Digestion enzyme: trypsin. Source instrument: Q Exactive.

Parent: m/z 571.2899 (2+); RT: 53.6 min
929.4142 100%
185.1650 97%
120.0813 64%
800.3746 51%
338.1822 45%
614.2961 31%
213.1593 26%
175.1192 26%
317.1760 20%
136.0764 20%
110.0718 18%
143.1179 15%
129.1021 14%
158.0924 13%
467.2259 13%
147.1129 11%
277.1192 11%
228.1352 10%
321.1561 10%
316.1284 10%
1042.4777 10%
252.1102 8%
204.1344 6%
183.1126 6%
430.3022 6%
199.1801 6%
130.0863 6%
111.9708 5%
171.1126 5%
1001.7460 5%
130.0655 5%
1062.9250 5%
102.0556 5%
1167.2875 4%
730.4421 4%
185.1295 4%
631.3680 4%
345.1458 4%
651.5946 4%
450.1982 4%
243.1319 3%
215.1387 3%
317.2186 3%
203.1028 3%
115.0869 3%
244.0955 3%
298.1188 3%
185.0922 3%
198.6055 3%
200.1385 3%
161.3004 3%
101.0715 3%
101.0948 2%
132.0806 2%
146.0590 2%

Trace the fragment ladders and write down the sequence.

The neutral mass is 1140.565 Da for the 2+ precursor at m/z 571.2899.

From the C-terminus, the y series, with water plus one proton (19.018) as its origin:
y1 175.1192: +156.1014 = R
y2 338.1822: +163.0630 = Y
y3 467.2259: +129.0437 = E
y4 614.2961: +147.0702 = F
y5 800.3746: +186.0785 = W
y6 929.4142: +129.0396 = E
MH+ exceeds the last y ion by 212.16, corresponding to a gap that could be L/I + V

The steps fix [212.16 Da]EWFEYR, where a mass stands for residues that they leave open.

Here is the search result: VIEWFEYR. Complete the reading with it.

Gap 212.16 -> VI (212.152)
Peptide mass: 1140.560 Da (calculated).

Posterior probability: 0.99
Peaks accounted for: imm. E at 102.0556; imm. F at 120.0813; imm. Y at 136.0764; y1-NH3 at 158.0924; y1 at 175.1192; a2 at 185.1650; b2 at 213.1593; internal IE-CO at 215.1387; internal IE at 243.1319; internal FE at 277.1192; internal EW-H2O at 298.1188; internal EW at 316.1284; y2-NH3 at 321.1561; y2 at 338.1822; y3-NH3 at 450.1982; y3 at 467.2259; y4 at 614.2961; y5 at 800.3746; y6 at 929.4142